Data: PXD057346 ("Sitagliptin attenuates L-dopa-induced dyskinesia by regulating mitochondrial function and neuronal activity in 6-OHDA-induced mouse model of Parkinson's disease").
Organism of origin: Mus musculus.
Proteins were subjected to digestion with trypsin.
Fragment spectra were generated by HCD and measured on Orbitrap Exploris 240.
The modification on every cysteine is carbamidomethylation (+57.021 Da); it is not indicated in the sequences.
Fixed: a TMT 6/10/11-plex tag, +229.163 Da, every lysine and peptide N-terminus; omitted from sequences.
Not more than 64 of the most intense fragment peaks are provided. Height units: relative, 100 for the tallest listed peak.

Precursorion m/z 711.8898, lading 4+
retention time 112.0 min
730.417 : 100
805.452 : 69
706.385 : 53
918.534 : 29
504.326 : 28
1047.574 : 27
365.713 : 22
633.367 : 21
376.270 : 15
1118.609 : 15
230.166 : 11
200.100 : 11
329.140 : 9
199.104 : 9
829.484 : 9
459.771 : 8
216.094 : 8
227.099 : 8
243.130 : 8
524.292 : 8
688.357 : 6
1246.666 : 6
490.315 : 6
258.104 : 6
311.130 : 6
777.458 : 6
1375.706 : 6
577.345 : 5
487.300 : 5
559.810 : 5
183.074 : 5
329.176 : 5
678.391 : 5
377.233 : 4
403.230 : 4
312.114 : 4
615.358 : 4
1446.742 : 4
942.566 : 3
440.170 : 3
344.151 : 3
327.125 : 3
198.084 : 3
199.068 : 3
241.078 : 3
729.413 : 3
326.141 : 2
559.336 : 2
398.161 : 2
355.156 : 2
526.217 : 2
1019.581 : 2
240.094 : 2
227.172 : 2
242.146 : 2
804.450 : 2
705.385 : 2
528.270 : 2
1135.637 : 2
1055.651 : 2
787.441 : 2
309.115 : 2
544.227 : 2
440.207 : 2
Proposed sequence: FLSEVLEAQEAQSQLLVPEQK
Match confidence: 99%
Lower-ranked matches: n/a
Modifications: only the fixed ones; Formula: C122[13C]8H212N28[15N]2O40; Precursor error: -13.5 ppm; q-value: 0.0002; From protein: Inositol polyphosphate 5-phosphatase OCRL (Ocrl, Q6NVF0); Species: Mus musculus; Precursor neutral mass: 2843.530 Da
Peak identities:
ion	m/z
y1	376.270
y2	504.326
y3	633.367
y4	730.417
y4 2+	365.713
y5	829.484
y6	942.566
y7	1055.651
b1	377.233
b2	490.315
b3	577.345
b4	706.385
b5	805.452
b6	918.534
b7	1047.574
b8	1118.609
b9	1246.666
b10	1375.706
b11	1446.742
y2-NH3	487.300
y3-H2O	615.358
b3-H2O	559.336
b5-H2O	787.441
a4	678.391
a5	777.458
a7	1019.581
int QS-H2O	198.084
int PE-CO	199.104
int AQ	200.100
int QS	216.094
int PE	227.099
int LL	227.172
int QE-H2O	240.094
int QL	242.146
int LE	243.130
int QE	258.104
int EAQ-H2O	311.130
int QSQ-H2O	326.141
int EAQ	329.140
int SQL	329.176
int QSQ	344.151
int PEQ	355.156
whole tag	230.166